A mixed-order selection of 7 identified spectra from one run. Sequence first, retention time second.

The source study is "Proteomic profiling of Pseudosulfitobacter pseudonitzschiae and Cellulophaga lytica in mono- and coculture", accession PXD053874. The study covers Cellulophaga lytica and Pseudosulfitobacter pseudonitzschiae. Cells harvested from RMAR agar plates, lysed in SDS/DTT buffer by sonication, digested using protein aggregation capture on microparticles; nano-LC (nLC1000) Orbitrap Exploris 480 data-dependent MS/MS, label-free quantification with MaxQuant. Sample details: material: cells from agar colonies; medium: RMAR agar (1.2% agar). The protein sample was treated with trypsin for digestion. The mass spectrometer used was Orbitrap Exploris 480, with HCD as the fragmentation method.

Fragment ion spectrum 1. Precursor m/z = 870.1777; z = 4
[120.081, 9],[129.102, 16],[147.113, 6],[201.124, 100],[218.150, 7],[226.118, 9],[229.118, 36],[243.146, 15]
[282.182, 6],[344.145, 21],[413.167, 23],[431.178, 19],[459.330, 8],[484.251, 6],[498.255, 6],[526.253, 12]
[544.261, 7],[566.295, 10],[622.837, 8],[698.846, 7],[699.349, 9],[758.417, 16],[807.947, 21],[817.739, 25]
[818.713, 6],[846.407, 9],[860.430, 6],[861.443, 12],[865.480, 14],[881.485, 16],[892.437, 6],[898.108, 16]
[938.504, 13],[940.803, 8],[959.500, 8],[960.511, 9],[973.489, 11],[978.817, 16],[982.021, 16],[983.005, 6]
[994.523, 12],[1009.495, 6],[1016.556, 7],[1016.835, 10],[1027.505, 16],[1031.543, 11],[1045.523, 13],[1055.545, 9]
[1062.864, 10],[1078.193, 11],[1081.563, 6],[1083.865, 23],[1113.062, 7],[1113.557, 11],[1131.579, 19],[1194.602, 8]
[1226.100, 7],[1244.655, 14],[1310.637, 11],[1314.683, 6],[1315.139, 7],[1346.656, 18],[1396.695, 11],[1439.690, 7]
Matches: {"DLDSINKPGSPEDM(ox)SNFVTAVIHEGSFDKLAK": 0.99}
Marked peaks: 120.08 = F immonium | 129.10 = y_1-H2O | 147.11 = y_1 | 201.12 = a_2 | 218.15 = y_2 | 229.12 = b_2 | 243.15 = internal NK | 344.15 = b_3 | 413.17 = b_4-H2O | 431.18 = b_4 | 459.33 = y_4 | 526.25 = b_5-H2O | 544.26 = b_5 | 566.30 = y_10 2+ | 622.84 = y_11 2+ | 758.42 = y_14 2+ | 807.95 = y_15 2+ | 817.74 = y_22 3+ | 865.48 = y_8 | 881.49 = y_16 2+ | 898.11 = y_25 3+ | 938.50 = y_17 2+ | 940.80 = y_26 3+ | 978.82 = y_27 3+ | 982.02 = y_18 2+ | 994.52 = y_9 | 1009.50 = b_10-H2O | 1027.51 = b_10 | 1045.52 = y_29 3+ | 1055.55 = y_19 2+ | 1083.87 = y_30 3+ | 1113.06 = y_20 2+ | 1113.56 = y_20 2+ M+1 | 1131.58 = y_10 | 1226.10 = y_22 2+ | 1244.66 = y_11 | 1346.66 = y_25 2+
RT: 37.1 min

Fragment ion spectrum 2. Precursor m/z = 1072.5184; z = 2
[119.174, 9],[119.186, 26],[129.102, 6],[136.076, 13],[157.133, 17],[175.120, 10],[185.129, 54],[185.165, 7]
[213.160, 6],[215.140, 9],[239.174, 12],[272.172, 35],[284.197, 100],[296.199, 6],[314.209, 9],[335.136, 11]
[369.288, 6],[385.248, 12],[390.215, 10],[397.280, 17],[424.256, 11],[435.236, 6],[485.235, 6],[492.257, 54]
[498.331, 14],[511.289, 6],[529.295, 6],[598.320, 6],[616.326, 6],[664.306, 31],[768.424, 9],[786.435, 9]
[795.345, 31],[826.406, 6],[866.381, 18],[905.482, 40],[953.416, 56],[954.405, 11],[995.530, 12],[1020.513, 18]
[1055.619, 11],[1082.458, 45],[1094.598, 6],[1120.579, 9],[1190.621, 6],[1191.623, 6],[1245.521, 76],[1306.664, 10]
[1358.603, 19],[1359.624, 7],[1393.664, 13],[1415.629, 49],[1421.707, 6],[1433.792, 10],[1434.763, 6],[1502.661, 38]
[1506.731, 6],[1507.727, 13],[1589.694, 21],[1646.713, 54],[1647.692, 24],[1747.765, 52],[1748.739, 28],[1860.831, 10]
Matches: {"ALVITGSSGLYESAMGDGYPR": 0.99}
Marked peaks: 136.08 = Y immonium | 157.13 = a_2 | 175.12 = y_1 | 185.13 = b_2 | 185.17 = internal LV-CO | 213.16 = internal LV | 215.14 = internal IT | 272.17 = y_2 | 284.20 = b_3 | 296.20 = internal VIT-H2O | 314.21 = internal VIT | 369.29 = a_4 | 397.28 = b_4 | 435.24 = y_3 | 492.26 = y_4 | 498.33 = b_5 | 664.31 = y_6 | 768.42 = b_9-H2O | 786.44 = b_9 | 795.35 = y_7 | 866.38 = y_8 | 953.42 = y_9 | 1082.46 = y_10 | 1191.62 = b_12 | 1245.52 = y_11 | 1358.60 = y_12 | 1415.63 = y_13 | 1502.66 = y_14 | 1589.69 = y_15 | 1646.71 = y_16 | 1747.77 = y_17 | 1860.83 = y_18
RT: 34.8 min

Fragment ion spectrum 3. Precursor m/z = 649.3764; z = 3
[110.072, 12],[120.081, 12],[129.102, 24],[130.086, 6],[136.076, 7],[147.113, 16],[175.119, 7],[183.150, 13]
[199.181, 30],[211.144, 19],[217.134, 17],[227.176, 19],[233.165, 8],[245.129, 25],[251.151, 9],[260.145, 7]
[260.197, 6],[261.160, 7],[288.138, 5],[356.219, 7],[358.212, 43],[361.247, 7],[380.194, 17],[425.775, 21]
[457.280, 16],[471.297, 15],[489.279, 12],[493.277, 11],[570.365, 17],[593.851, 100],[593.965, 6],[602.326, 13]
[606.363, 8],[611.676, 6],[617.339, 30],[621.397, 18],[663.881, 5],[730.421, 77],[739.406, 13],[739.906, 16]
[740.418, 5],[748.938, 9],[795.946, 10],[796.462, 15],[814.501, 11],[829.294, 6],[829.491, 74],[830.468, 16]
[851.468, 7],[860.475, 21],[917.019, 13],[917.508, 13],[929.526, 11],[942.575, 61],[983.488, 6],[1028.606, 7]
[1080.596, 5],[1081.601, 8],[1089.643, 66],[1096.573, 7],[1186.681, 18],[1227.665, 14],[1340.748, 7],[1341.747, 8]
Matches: {"LLELHLFDDTKFITLK": 0.99}
Marked peaks: 110.07 = H immonium | 120.08 = F immonium | 129.10 = y_1-H2O | 130.09 = y_1-NH3 | 147.11 = y_1 | 199.18 = a_2 | 227.18 = b_2 | 260.20 = y_2 | 356.22 = b_3 | 361.25 = y_3 | 380.19 = internal ELH | 425.78 = y_7 2+ | 493.28 = internal LELH | 606.36 = b_5 | 611.68 = y_15 3+ | 621.40 = y_5 | 739.41 = y_12 2+ | 739.91 = y_12 2+ M+1 | 795.95 = y_13 2+ | 851.47 = y_14-H2O 2+ | 860.48 = y_14 2+ | 917.02 = y_15 2+ | 1080.60 = y_9 | 1096.57 = b_9 | 1227.67 = y_10 | 1340.75 = y_11 | 1341.75 = y_11 M+1
RT: 42.3 min

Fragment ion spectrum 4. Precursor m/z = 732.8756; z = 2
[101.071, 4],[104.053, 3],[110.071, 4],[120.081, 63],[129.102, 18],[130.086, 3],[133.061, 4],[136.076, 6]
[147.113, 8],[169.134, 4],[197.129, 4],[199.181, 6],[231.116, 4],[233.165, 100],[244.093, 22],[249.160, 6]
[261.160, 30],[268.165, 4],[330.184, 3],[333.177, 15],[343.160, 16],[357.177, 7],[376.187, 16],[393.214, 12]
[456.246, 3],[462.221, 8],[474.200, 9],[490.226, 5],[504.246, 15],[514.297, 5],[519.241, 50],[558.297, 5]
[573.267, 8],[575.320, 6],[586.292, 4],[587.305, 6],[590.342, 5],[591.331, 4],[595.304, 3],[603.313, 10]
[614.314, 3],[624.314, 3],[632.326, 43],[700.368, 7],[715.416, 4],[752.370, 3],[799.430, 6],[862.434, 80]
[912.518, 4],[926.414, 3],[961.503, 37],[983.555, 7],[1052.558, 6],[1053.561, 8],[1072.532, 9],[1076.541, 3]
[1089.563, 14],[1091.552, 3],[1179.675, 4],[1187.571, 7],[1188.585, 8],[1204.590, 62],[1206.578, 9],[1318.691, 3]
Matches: {"FIDQVMVIGEGEK": 0.99}
Marked peaks: 101.07 = Q immonium | 104.05 = M immonium | 120.08 = F immonium | 129.10 = y_1-H2O | 130.09 = y_1-NH3 | 147.11 = y_1 | 231.12 = internal VM | 233.17 = a_2 | 244.09 = internal DQ | 261.16 = b_2 | 330.18 = internal VMV | 333.18 = y_3 | 343.16 = internal DQV | 357.18 = internal IDQ | 376.19 = b_3 | 456.25 = internal IDQV | 462.22 = y_4 | 474.20 = internal DQVM | 504.25 = b_4 | 519.24 = y_5 | 575.32 = a_5 | 586.29 = b_5-NH3 | 603.31 = b_5 | 614.31 = y_6-H2O | 632.33 = y_6 | 862.43 = y_8 | 961.50 = y_9 | 1072.53 = y_10-NH3 | 1089.56 = y_10 | 1187.57 = y_11-NH3 | 1188.59 = y_11-NH3 M+1 | 1204.59 = y_11
RT: 32.1 min

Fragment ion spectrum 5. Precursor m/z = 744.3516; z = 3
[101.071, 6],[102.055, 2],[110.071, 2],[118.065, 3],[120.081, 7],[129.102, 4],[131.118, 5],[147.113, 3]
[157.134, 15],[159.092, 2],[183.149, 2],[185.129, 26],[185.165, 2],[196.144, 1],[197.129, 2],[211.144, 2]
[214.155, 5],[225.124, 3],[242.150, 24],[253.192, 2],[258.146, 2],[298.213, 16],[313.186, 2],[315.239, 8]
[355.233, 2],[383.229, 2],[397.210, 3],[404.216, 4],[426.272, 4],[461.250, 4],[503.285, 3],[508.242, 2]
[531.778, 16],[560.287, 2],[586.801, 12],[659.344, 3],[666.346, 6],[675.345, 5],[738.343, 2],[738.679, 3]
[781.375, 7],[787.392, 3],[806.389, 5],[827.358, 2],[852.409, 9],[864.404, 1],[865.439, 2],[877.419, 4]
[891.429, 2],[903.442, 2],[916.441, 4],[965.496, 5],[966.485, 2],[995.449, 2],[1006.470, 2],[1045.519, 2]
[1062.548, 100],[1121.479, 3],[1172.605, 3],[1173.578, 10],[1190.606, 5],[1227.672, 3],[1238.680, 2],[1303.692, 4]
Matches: {"QIFDKFETTDEAMDVWQK": 0.99}
Marked peaks: 101.07 = a_1 | 102.06 = E immonium | 120.08 = F immonium | 129.10 = y_1-H2O | 147.11 = y_1 | 159.09 = W immonium | 214.16 = a_2 | 225.12 = b_2-NH3 | 242.15 = b_2 | 258.15 = y_2-NH3 | 461.25 = y_3 | 675.35 = y_5 | 738.34 = precursor-H2O 3+ | 738.68 = precursor-NH3 3+ | 806.39 = y_6 | 827.36 = b_14-H2O 2+ | 864.40 = y_14 2+ | 877.42 = y_7 | 891.43 = b_7-NH3 | 995.45 = y_16 2+ | 1006.47 = y_8 | 1121.48 = y_9
RT: 35.1 min

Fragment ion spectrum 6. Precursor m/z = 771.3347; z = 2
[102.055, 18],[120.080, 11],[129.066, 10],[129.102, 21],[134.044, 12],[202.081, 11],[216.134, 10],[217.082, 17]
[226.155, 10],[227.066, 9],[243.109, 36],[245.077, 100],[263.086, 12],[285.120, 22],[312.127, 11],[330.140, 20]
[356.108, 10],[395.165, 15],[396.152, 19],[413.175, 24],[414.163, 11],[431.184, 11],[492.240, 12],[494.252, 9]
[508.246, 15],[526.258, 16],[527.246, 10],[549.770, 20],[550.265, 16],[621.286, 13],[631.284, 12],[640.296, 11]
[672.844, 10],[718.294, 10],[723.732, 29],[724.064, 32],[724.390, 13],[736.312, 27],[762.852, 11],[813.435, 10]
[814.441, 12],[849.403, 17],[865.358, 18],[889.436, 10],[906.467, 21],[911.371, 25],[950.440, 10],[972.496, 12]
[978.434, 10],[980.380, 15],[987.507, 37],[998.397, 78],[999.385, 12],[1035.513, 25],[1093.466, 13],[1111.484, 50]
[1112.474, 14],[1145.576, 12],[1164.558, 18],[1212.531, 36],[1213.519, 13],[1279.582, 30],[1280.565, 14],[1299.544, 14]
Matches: {"AGNSTISKFEEDED": 0.99}
Marked peaks: 102.06 = E immonium | 120.08 = F immonium | 129.07 = b_2 | 134.04 = y_1 | 202.08 = internal NS | 216.13 = internal SK | 243.11 = b_3 | 245.08 = y_2-H2O | 263.09 = y_2 | 312.13 = b_4-H2O | 330.14 = b_4 | 413.18 = b_5-H2O | 414.16 = b_5-NH3 | 431.18 = b_5 | 526.26 = b_6-H2O | 527.25 = b_6-NH3 | 631.28 = b_12-H2O 2+ | 640.30 = b_12 2+ | 889.44 = b_9-NH3 | 906.47 = b_9 | 911.37 = y_7 | 980.38 = y_8-H2O | 998.40 = y_8 | 1035.51 = b_10 | 1093.47 = y_9-H2O | 1111.48 = y_9 | 1164.56 = b_11 | 1212.53 = y_10 | 1279.58 = b_12 | 1299.54 = y_11
RT: 22.1 min

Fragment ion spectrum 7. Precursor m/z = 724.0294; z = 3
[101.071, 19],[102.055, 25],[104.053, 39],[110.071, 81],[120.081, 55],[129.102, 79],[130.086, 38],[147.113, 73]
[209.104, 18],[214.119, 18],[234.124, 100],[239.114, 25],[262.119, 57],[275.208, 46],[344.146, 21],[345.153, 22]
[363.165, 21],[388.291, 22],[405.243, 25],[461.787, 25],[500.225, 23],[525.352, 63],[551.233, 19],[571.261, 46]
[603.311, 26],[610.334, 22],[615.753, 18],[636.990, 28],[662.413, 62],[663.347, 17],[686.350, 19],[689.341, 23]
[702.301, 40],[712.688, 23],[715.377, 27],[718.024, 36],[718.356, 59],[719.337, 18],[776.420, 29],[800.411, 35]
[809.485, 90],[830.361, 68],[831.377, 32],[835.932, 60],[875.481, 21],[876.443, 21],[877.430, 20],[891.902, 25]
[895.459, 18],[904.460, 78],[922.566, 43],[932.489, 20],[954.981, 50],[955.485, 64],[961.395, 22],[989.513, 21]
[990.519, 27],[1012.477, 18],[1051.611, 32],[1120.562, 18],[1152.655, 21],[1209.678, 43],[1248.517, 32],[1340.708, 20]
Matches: {"NFTHAMQMGTEIFHHLKK": 0.99}
Marked peaks: 101.07 = Q immonium | 102.06 = E immonium | 104.05 = M immonium | 110.07 = H immonium | 120.08 = F immonium | 129.10 = y_1-H2O | 130.09 = y_1-NH3 | 147.11 = y_1 | 209.10 = internal HA | 234.12 = a_2 | 239.11 = internal TH | 262.12 = b_2 | 275.21 = y_2 | 345.15 = b_3-H2O | 363.17 = b_3 | 388.29 = y_3 | 405.24 = y_6 2+ | 461.79 = y_7 2+ | 500.23 = b_4 | 525.35 = y_4 | 551.23 = b_10-H2O 2+ | 571.26 = b_5 | 603.31 = y_15 3+ | 615.75 = b_11-H2O 2+ | 636.99 = y_16 3+ | 662.41 = y_5 | 702.30 = b_6 | 718.02 = precursor-H2O 3+ | 718.36 = precursor-NH3 3+ | 800.41 = y_13 2+ | 809.49 = y_6 | 830.36 = b_7 | 835.93 = y_14 2+ | 891.90 = b_15 2+ | 895.46 = y_15-H2O 2+ | 904.46 = y_15 2+ | 922.57 = y_7 | 954.98 = y_16 2+ | 955.49 = y_16 2+ M+1 | 961.40 = b_8 | 1012.48 = b_17 2+ | 1051.61 = y_8 | 1152.66 = y_9 | 1209.68 = y_10 | 1248.52 = b_11 | 1340.71 = y_11
Probably co-isolated: AAALNMVITETGAGK, charge 2, m/z 723.89; its peaks: 214.12 = b_3 | 776.42 = y_8 | 875.48 = y_9 | 1120.56 = y_11
RT: 30.0 min